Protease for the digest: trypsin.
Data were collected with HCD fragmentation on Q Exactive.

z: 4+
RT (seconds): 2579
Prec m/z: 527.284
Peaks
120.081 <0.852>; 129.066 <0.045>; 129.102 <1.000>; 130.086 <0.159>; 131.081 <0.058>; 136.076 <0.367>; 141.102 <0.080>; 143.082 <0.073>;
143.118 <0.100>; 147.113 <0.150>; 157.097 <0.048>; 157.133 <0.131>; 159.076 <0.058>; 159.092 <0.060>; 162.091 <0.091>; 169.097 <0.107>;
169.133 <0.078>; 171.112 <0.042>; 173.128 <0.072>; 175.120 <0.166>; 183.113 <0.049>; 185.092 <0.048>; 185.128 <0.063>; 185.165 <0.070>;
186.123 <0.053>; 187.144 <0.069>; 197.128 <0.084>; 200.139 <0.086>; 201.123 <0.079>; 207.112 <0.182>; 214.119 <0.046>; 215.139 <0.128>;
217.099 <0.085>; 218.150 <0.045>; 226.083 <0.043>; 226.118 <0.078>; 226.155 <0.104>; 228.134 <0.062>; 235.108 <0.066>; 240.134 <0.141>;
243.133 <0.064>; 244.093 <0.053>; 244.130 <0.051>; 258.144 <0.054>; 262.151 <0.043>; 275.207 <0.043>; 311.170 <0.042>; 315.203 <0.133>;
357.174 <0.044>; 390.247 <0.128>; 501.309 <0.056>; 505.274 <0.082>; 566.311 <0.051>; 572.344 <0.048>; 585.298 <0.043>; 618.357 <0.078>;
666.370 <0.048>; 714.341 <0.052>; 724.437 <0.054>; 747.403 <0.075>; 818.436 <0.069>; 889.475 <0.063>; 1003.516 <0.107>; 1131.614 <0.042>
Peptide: FSALENLSLKNAAELDKSR
Estimated probability: 0.99
Formula: C91H152N26O31 | Theoretical neutral mass: 2105.1117 Da | Cleavages seen: 12 of 18 | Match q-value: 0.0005
Ions assigned: 175.120: y1 +R | 262.151: y2 +S | 390.247: y3 +K | 505.274: y4 +D | 169.097: y4+++ | 618.357: y5 +L | 747.403: y6 +E | 818.436: y7 +A | 889.475: y8 +A | 1003.516: y9 +N | 1131.614: y10 +K | 566.311: y10++ | 666.370: y12++ +SL | 235.108: b2 +FS | 217.099: b2-H2O | 207.112: a2 | 120.081: imm. F